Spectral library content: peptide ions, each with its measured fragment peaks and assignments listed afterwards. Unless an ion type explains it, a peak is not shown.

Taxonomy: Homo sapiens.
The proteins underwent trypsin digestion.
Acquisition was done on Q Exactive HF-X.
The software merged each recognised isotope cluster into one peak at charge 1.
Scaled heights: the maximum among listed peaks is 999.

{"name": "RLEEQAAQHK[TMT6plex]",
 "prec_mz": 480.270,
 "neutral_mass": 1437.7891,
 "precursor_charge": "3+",
 "m_z": [101.0710, 102.0551, 110.0714, 230.1705, 270.1930, 376.2762, 399.2354, 500.2840, 513.3356, 528.2784, 624.3675, 628.3431, 639.3102, 641.3953, 656.3370, 699.3799, 710.3489, 712.4332, 727.3743, 770.4171, 798.4115, 898.4753, 926.4713, 1438.8051],
 "intensity": [279, 58, 568, 352, 47, 774, 129, 75, 999, 351, 419, 76, 58, 73, 502, 248, 52, 52, 370, 270, 248, 144, 156, 54],
 "ann": ["imm Q", "imm E", "imm H", "cleaved tag", "b2", "y1", "b3", "a4", "y2", "b4", "y3-NH3", "a5", "b5-NH3", "y3", "b5", "a6", "b6-NH3", "y4", "b6", "a7", "b7", "a8", "b8", "precursor"]}
Probability correct: 0.99

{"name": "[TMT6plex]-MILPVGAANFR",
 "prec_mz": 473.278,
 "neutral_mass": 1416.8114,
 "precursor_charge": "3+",
 "m_z": [120.0807, 158.0924, 169.1335, 175.1189, 186.0873, 197.1283, 200.1028, 230.1701, 254.1478, 305.1606, 314.1450, 322.1878, 333.2154, 361.2104, 419.2035, 436.2302, 446.2995, 507.2674, 559.3835, 578.3041, 587.3791, 635.3259, 734.3942, 831.4466],
 "intensity": [262, 69, 192, 168, 37, 35, 34, 453, 55, 85, 35, 34, 68, 439, 51, 60, 115, 138, 87, 57, 999, 678, 173, 100],
 "ann": ["imm F", "y1-NH3", "int PV-CO", "y1", "int AN", "int PV", "int GAA", "cleaved tag", "int PVG", "y2-NH3", "int GAAN", "y2", "a1", "b1", "y3-NH3", "y3", "a2", "y4", "a3", "y5", "b3", "y6", "y7", "y8"]}
Probability correct: 0.99

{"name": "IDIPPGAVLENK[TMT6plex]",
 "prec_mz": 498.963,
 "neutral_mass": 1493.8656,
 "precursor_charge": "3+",
 "m_z": [102.0549, 201.1234, 226.1185, 229.1183, 230.1700, 252.1342, 323.1713, 325.1862, 376.2755, 422.2396, 473.2922, 490.3188, 535.3251, 601.3522, 619.3619, 664.3665, 732.4457, 1056.6259, 1153.6769],
 "intensity": [115, 132, 325, 297, 999, 197, 478, 159, 875, 450, 145, 898, 126, 115, 749, 250, 441, 140, 196],
 "ann": ["imm E", "a2", "int PGA", "b2", "cleaved tag", "int PPG", "int PPGA", "int PGAV", "y1", "int PPGAV", "y2-NH3", "y2", "int PPGAVL", "y3-H2O", "y3", "b7", "y4", "y8", "y9"]}
Probability correct: 0.99

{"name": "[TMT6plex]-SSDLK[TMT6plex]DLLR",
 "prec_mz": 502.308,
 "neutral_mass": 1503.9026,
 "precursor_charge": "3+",
 "m_z": [158.0925, 175.1190, 230.1701, 401.2874, 519.2614, 986.6558, 989.6017, 1104.6302, 1188.7158, 1217.7147],
 "intensity": [78, 505, 999, 298, 250, 223, 115, 844, 64, 159],
 "ann": ["y1-NH3", "y1", "cleaved tag", "y3", "b3", "y6", "b5", "b6", "y8", "b7"]}
Probability correct: 0.99